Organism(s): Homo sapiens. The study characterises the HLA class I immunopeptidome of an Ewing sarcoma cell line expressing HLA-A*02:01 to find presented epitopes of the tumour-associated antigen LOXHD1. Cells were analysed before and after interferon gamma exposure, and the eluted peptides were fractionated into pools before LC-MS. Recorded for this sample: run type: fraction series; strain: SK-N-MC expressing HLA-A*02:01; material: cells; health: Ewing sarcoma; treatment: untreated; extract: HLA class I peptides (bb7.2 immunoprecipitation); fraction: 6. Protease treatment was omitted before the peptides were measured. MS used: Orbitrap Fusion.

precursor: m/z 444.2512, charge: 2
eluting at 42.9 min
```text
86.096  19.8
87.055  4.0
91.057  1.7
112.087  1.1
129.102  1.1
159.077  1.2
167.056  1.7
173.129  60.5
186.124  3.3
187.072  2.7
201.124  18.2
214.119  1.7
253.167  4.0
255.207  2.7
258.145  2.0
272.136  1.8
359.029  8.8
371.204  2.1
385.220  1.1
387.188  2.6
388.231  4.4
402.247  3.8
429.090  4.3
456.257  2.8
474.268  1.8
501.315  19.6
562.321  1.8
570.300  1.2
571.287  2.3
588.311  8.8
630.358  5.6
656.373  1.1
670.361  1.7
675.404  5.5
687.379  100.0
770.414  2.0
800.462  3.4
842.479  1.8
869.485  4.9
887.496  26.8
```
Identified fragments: 687.379 is y6, 173.129 is a2, 887.496 is p, 86.096 is L/I immonium, 501.315 is y4, 201.124 is b2, 630.358 is y5, 388.231 is y3, 87.055 is N immonium, 800.462 is y7, 456.257 is internal GEIR, 187.072 is internal GE, 387.188 is b4, 371.204 is y3-17, 770.414 is b7, 258.145 is b3, 214.119 is y2-18, 159.077 is internal GE-28, 656.373 is b6, 112.087 is R-17 immonium
Best match: SLGEIRNV, very high, 99%
Mods: none
Chemical formula: C37H66N12O13
Error: +0.7 ppm
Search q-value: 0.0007
Precursor neutral mass: 886.488 Da
Order not fixed by the main ion series: none